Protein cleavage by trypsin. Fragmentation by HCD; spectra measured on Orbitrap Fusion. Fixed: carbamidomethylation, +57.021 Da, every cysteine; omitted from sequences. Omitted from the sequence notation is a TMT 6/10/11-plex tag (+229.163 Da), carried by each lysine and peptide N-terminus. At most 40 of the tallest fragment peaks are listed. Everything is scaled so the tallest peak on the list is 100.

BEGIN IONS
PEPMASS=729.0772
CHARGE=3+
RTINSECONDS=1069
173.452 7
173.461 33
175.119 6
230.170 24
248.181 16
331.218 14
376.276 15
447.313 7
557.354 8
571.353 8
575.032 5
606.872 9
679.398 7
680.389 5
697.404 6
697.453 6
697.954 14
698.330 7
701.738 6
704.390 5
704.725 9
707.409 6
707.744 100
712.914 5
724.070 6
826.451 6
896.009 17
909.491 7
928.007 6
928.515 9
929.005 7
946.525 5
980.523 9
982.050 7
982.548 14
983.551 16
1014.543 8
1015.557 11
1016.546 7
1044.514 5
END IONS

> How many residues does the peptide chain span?
Length: 14 residues.

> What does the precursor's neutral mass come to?
2184.210 Da, calculated as (m/z − 1.00728) × 3.

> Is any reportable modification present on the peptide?
Yes, the peptide has oxidation on M9.

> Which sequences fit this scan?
{"TPGKEAVAM[Oxidation]ESYAK": "99%"}

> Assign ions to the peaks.
707.744 = p-CH4SO+++, 230.170 = tag ion, 896.009 = y13-CH4SO++, 376.276 = y1, 331.218 = b1, 606.872 = b8++, 980.523 = y7-CH4SO, 928.515 = y13++ M+1, 571.353 = b7++, 447.313 = y2, 909.491 = y6-CH4SO, 679.398 = y4-H2O, 928.007 = y13++, 697.404 = y4, 826.451 = y5, 680.389 = b9++, 1044.514 = y7

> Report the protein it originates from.
T-complex protein 1 subunit beta (CCT2, P78371), residues 428 to 441.

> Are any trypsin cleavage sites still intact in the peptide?
Missed cleavage count: 1; located after K4.